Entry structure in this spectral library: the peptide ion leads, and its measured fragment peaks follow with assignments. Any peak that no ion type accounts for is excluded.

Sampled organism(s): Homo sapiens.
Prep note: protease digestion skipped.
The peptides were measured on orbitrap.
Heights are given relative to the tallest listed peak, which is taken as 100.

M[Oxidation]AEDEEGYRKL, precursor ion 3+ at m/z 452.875
<pre>
• 102.056;81 (immonium E)
• 132.102;26 (y(1))
• 136.076;29 (immonium Y)
• 155.082;9 (b(2)-CH4SO)
• 191.085;31 (a(2))
• 219.081;9 (b(2))
• 284.125;13 (b(3)-CH4SO)
• 318.696;48 (y(5) 2+)
• 399.152;12 (b(4)-CH4SO)
• 416.301;13 (y(3))
• 447.738;16 (y(7) 2+)
• 528.194;36 (b(5)-CH4SO)
• 569.773;27 (y(9) 2+)
• 579.362;18 (y(4))
• 636.385;100 (y(5))
• 747.411;43 (y(6)-H2O)
• 765.428;54 (y(6))
• 876.466;38 (y(7)-H2O)
• 894.469;16 (y(7))
• 1009.501;65 (y(8))
• 1120.530;78 (y(9)-H2O)
• 1209.582;33 (y(10))
</pre>
Confidence: very strong, 99%

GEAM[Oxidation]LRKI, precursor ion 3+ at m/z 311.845
<pre>
• 84.045;19 (immonium E-H2O)
• 84.082;15 (immonium K-NH3)
• 86.097;59 (immonium L/I)
• 102.056;26 (immonium E)
• 112.087;3 (immonium R-NH3)
• 132.102;9 (y(1))
• 159.077;65 (a(2))
• 187.072;24 (b(2))
• 260.198;3 (y(2))
• 265.195;9 (y(4) 2+)
• 365.720;4 (y(6)-NH3 2+)
• 398.288;5 (y(3)-H2O)
• 416.299;13 (y(3))
• 529.383;52 (y(4))
• 612.417;42 (y(5)-CH4SO)
• 676.417;38 (y(5))
• 683.457;87 (y(6)-CH4SO)
• 747.456;100 (y(6))
• 785.398;3 (b(7)-NH3)
• 858.486;23 (y(7)-H2O)
</pre>
Confidence: very strong, 99%

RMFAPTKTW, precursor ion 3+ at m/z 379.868
<pre>
• 84.081;7 (immonium K-NH3)
• 112.087;1 (immonium R-NH3)
• 159.092;7 (immonium W)
• 171.113;4 (PT-CO internal)
• 199.108;5 (PT internal)
• 205.098;3 (y(1))
• 212.139;4 (TK-H2O internal)
• 230.151;19 (TK internal)
• 260.155;6 (a(2))
• 271.122;2 (b(2)-NH3)
• 288.149;33 (b(2))
• 306.146;12 (y(2))
• 327.203;11 (PTK internal)
• 331.198;3 (TKT internal)
• 407.222;47 (a(3))
• 418.190;2 (b(3)-NH3)
• 428.253;12 (PTKT internal)
• 434.240;7 (y(3))
• 435.218;100 (b(3))
• 478.261;29 (a(4))
• 506.256;29 (b(4))
• 517.283;2 (y(4)-H2O)
• 535.288;12 (y(4))
• 614.327;5 (y(5)-H2O)
• 632.344;51 (y(5))
</pre>
Confidence: very strong, 99%

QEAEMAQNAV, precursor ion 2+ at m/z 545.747
<pre>
• 84.044;42 (immonium E-H2O)
• 87.056;83 (immonium N)
• 101.072;67 (a(1))
• 102.056;17 (immonium E)
• 104.054;20 (immonium M)
• 118.087;41 (y(1))
• 158.093;31 (NA-CO internal)
• 173.093;20 (EA-CO internal)
• 186.088;32 (NA internal)
• 189.124;39 (y(2))
• 200.104;25 (AQ internal)
• 201.088;42 (EA internal)
• 230.114;10 (a(2))
• 241.082;18 (b(2)-NH3)
• 243.109;24 (QN internal)
• 258.109;20 (b(2))
• 311.136;9 (b(3)-H2O)
• 312.119;29 (b(3)-NH3)
• 314.148;20 (AQN internal)
• 329.148;17 (b(3))
• 332.128;17 (AEM internal)
• 385.184;12 (AQNA internal)
• 440.178;22 (b(4)-H2O)
• 441.162;47 (b(4)-NH3)
• 458.190;45 (b(4))
• 571.219;33 (b(5)-H2O)
• 572.205;26 (b(5)-NH3)
• 589.231;69 (b(5))
• 642.255;27 (b(6)-H2O)
• 643.246;20 (b(6)-NH3)
• 660.268;100 (b(6))
• 770.313;26 (b(7)-H2O)
• 788.325;39 (b(7))
• 885.343;11 (b(8)-NH3)
</pre>
Confidence: very strong, 99%